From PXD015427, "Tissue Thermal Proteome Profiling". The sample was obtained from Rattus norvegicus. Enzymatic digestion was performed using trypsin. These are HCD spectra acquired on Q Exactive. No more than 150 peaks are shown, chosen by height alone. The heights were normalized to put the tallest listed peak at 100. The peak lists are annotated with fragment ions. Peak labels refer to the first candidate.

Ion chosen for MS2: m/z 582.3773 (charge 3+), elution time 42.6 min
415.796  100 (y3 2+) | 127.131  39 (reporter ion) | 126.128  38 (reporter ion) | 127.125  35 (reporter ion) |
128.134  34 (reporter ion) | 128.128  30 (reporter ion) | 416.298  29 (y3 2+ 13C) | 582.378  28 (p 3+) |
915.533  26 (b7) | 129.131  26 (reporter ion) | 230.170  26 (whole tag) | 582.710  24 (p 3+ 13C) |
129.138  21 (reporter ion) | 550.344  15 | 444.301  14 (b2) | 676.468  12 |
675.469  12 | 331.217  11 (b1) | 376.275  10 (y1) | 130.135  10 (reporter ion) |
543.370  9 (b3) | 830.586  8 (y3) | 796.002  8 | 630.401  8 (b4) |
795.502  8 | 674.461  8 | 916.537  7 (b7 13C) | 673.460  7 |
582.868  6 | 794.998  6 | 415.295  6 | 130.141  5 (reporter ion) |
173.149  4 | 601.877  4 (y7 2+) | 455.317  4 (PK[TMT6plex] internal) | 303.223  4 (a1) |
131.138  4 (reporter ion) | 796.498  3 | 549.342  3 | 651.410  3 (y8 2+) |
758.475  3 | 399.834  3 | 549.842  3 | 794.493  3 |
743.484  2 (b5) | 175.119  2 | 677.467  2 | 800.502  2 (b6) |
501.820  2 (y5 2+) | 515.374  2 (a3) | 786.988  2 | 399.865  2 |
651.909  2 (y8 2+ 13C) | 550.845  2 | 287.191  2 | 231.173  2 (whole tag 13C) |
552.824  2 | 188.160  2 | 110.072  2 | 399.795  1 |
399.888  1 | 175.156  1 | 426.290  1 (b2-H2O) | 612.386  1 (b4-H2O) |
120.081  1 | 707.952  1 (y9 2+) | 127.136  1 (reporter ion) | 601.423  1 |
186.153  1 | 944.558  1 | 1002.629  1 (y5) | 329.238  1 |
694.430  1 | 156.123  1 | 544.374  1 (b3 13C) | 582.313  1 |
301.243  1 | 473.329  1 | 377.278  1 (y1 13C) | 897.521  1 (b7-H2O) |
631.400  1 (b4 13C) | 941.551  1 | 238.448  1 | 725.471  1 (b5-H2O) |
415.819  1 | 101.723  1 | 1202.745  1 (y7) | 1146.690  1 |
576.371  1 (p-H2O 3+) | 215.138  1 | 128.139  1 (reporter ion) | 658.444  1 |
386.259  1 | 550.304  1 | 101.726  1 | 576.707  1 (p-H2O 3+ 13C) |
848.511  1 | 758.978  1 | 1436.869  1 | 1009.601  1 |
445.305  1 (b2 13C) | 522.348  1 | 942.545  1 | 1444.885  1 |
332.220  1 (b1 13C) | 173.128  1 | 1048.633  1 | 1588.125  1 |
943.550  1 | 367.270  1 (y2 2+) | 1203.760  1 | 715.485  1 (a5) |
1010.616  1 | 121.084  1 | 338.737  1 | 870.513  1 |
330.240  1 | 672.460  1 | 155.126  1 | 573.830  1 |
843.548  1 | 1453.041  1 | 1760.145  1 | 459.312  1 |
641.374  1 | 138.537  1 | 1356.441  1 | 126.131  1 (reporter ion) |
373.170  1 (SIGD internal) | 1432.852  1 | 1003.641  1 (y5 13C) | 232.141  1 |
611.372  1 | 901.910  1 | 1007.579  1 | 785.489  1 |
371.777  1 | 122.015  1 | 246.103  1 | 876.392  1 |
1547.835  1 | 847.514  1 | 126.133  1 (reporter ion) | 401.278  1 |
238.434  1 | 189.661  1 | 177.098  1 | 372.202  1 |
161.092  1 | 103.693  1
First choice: [TMT6plex]-TIVSIGDPK[TMT6plex]K[TMT6plex]
Probability: 0.99
Formula: C71[13C]12H144N15[15N]3O21
Calculated mass: 1744.1067 Da
Mass error: +1.9 ppm
Explained intensity: 77%
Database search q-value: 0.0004
Protein's organism: Rattus norvegicus
Stretches of unproven order: none